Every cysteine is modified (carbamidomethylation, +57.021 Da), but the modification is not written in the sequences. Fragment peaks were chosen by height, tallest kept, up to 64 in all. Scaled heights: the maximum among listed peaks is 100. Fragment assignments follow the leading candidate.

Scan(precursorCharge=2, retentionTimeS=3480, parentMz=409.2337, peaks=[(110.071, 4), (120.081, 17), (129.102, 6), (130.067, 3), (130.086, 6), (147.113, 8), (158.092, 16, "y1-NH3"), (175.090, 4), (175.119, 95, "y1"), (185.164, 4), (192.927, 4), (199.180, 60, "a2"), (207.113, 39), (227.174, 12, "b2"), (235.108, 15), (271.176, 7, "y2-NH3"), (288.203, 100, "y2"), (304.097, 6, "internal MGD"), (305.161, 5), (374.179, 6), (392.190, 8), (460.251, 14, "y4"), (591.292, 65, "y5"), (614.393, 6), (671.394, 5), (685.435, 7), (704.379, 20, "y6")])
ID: LLMGDLR, 0.99
Calculated monoisotopic mass: 816.4528 Da; Error: +0.1 ppm; Share of listed intensity explained: 73%; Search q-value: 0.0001; Taxon: Solanum lycopersicum

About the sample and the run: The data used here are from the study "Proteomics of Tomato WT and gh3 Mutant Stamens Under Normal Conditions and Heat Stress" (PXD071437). Taxon: Solanum lycopersicum. Sample conditions: strain: Micro-Tom; material: stamens from 10 mm floral buds. The proteins had been digested by trypsin. The peptides were measured on Q Exactive.